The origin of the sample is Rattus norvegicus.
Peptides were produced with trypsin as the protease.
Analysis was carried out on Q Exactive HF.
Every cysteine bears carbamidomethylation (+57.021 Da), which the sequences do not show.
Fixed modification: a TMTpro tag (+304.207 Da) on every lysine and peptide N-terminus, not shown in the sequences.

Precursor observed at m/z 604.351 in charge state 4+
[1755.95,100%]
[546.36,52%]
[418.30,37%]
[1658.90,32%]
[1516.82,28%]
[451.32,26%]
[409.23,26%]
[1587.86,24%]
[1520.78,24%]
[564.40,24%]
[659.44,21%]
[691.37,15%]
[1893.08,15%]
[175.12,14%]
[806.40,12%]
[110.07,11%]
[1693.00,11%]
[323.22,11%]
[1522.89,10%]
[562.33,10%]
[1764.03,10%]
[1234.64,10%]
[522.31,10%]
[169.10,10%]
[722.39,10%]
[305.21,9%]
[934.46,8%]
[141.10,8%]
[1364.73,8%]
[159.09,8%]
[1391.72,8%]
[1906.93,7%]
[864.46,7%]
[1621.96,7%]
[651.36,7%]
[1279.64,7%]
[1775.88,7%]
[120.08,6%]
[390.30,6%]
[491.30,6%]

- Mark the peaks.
  175.12 is y1 +R, 409.23 is y3 +PH, 522.31 is y4 +I, 651.36 is y5 +E, 722.39 is y6 +A, 1516.82 is y13, 1587.86 is y14 +A, 1658.90 is y15 +A, 1755.95 is y16 +P, 418.30 is b1 +I, 546.36 is b2 +Q, 659.44 is b3 +I, 1522.89 is b11, 1621.96 is b12 +V, 1693.00 is b13 +A, 1764.03 is b14 +A, 1893.08 is b15 +E, 390.30 is a1, 141.10 is int. PA-CO, 169.10 is int. PA, 110.07 is immonium H, 305.21 is cleaved tag

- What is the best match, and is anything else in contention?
  IQIPAAPIREEVAAEIPHR (99%)

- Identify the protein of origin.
  Exostosin-like 3 (Extl3, F7F308), residues 538 to 556.

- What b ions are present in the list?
  b1, b2, b3, b11, b12, b13, b14 and b15.

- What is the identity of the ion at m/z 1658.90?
  That's y15 at m/z 1658.90, in other words the last 15 residues (AAPIREEVAAEIPHR), charge 1+.

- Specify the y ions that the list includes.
  y1, y3, y4, y5, y6, y13, y14, y15 and y16.